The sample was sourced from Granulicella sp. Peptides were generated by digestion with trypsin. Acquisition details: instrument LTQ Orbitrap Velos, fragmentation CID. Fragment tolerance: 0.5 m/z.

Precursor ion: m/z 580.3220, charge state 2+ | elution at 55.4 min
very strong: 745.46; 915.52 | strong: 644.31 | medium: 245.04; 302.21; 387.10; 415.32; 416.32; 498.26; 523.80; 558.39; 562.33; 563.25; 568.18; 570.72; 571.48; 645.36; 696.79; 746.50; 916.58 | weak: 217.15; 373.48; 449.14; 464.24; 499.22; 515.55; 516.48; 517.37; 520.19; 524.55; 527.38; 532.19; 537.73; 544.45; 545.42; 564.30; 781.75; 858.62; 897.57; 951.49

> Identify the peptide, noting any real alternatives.
IMGITPQIMR (firm)

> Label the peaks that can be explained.
745.46 (y6), 915.52 (y8), 644.31 (y5), 916.58 (y8 13C), 571.48 (precursor-H2O^2), 746.50 (y6 13C), 302.21 (b3), 245.04 (b2), 498.26 (b5-H2O), 645.36 (y5 13C), 523.80 (y9^2), 415.32 (b4), 217.15 (a2), 858.62 (y7), 516.48 (b5), 373.48 (y6^2), 897.57 (y8-H2O)

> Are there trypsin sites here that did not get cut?
None were missed.

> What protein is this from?
Polyribonucleotide nucleotidyltransferase (pnp, A0A7W8E554, Granulicella aggregans), residues 511 to 520; number of other genes with the same peptide: 1.

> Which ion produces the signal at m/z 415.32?
The signal at m/z 415.32 corresponds to b4, namely the first 4 residues (IMGI), charge 1+.